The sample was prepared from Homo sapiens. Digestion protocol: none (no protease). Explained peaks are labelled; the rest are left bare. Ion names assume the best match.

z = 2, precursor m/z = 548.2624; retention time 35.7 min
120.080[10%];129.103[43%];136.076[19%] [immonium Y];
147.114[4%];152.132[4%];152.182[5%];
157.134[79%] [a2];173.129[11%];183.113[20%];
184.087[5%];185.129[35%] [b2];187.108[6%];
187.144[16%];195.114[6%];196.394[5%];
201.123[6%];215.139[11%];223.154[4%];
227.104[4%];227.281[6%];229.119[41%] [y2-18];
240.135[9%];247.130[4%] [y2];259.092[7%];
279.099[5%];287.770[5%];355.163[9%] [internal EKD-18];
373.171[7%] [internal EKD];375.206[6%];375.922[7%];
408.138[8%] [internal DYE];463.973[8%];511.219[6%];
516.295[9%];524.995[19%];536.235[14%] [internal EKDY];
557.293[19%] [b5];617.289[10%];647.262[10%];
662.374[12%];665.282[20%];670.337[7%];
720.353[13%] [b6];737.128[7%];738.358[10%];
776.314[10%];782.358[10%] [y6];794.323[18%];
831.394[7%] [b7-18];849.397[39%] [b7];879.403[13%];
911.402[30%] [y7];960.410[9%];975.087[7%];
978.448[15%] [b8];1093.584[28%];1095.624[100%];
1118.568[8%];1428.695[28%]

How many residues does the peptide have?
It contains 9 residues.

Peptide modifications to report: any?
The answer is no.

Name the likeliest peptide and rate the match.
ALEKDYEEV (99%)